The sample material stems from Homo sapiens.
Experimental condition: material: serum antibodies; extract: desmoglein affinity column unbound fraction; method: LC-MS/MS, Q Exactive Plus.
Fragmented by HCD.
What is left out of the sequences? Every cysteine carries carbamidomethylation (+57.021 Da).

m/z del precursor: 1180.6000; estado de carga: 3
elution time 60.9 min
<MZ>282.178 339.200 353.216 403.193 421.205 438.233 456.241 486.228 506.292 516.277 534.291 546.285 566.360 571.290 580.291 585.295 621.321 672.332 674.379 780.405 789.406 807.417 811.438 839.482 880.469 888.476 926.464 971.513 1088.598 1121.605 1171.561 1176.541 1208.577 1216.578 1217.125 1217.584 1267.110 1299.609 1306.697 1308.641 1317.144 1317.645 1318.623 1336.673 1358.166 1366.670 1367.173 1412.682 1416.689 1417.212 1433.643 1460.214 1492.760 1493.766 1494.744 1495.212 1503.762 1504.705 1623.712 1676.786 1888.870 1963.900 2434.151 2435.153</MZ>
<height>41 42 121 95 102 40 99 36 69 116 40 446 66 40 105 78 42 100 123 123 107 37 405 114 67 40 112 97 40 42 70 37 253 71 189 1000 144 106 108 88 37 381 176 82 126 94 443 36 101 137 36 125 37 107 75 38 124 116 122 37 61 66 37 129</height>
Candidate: GLYSLSSVVTVPSSSLGTQTYICNVN[+0.9840]HKPSNTK (90%)
Modified residues: deamidation on N26
Molecular formula: C153H247N41O53S
Error: +4.7 ppm
Backbone bonds with an ion: 15 of 32
Precursor neutral mass: 3538.778 Da
Stretches of unproven order: G1-S4, P12-Q19, T20-Y21, C23-V25, P29-K33
What each peak is: {"403.193": "b4-H2O", "421.205": "b4", "506.292": "a5", "516.277": "b5-H2O", "534.291": "b5", "546.285": "y5", "621.321": "b6", "674.379": "y6", "789.406": "b8-H2O", "807.417": "b8", "811.438": "y7", "888.476": "b9-H2O", "926.464": "y8", "1088.598": "b11-H2O", "1208.577": "y22-H2O 2+", "1217.584": "y22 2+", "1267.110": "y23 2+", "1299.609": "y11", "1308.641": "y24-H2O 2+", "1317.645": "y24 2+", "1358.166": "y25-H2O 2+", "1367.173": "y25 2+", "1412.682": "y12", "1416.689": "y26 2+", "1460.214": "y27 2+", "1494.744": "y28-H2O 2+", "1495.212": "y28-NH3 2+", "1503.762": "y28 2+", "1676.786": "y14", "1888.870": "y16-NH3", "2434.151": "y22"}